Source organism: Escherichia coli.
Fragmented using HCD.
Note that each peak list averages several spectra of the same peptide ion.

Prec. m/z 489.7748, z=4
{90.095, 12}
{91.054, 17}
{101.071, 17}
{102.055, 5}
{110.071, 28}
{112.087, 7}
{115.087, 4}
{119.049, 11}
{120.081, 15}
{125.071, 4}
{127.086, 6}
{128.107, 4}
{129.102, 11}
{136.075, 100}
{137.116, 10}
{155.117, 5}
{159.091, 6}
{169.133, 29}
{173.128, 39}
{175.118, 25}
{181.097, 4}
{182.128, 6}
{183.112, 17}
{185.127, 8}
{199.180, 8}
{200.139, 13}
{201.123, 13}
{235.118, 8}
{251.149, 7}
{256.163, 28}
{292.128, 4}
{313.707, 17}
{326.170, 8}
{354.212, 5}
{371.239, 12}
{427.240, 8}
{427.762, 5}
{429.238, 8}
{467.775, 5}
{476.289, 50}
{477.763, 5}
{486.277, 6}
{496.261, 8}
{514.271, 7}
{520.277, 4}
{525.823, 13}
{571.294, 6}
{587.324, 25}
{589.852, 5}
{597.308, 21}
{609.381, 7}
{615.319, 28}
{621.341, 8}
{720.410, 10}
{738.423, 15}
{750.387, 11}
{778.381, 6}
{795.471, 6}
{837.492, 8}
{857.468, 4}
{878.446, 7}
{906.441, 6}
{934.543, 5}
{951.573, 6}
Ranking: {"RVGGS(cam)TYQVPVEVRPVR": "very strong, 99%"}
Modified residues: carbamidomethylation on S5 | Molecular formula: C85H142N28O25 | Theoretical neutral mass: 1955.0701 Da | Matched intensity: 56% | Protein match: Small ribosomal subunit protein uS7 (rpsG, P02359) | Species: Escherichia coli
Fragment matches:
y1 175.118
y3 371.239
y5++ 313.707
y7++ 427.762
y8 951.573
y8++ 476.289
y9++ 525.823
y10++ 589.852
b5 514.271
b6 615.319
b7 778.381
b8 906.441
y3-NH3 354.212
y5-NH3 609.381
y6-NH3 738.423
y7-NH3 837.492
y8-NH3 934.543
y8-NH3++ 467.775
b2-NH3++ 120.081
b5-H2O 496.261
b6-H2O 597.308
a5 486.277
a6 587.324
a7 750.387
a8 878.446
int(YQ) 292.128
int(PVE) 326.170
imm Q 101.071
imm E 102.055
imm R-NH3 112.087
imm Y 136.075